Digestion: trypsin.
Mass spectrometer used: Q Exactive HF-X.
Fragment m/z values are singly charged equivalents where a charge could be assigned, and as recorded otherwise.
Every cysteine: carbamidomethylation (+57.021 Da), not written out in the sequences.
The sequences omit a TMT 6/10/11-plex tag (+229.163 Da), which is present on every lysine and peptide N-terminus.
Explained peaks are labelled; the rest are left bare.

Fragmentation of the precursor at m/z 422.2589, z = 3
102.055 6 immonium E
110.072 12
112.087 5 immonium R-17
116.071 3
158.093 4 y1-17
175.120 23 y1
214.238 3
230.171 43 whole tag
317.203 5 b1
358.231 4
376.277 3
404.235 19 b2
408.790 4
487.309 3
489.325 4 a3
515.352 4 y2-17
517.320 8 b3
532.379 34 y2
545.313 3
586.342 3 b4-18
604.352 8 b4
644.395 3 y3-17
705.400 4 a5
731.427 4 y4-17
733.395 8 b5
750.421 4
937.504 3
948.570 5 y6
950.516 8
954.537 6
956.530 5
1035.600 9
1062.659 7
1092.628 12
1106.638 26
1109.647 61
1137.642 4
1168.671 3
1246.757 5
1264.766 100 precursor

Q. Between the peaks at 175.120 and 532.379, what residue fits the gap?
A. Difference 357.259, in line with lysine (K) with a TMT 6/10/11-plex tag (residue mass 357.258).

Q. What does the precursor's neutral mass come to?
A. 1263.755 Da, where the mass equals 3 times (m/z − 1.00728).

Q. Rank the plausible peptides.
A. SSLSEKR
Confidence: secure, 99%
Could also be: none found

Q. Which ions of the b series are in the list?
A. b1, b2, b3, b4 and b5.

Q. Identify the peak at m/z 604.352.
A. For m/z 604.352, the assignment is b4: the first 4 residues (SSLS), charge 1+.

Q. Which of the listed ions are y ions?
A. y1, y2 and y6.

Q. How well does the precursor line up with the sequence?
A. Theory gives m/z 422.2590; the error is then -0.3 ppm.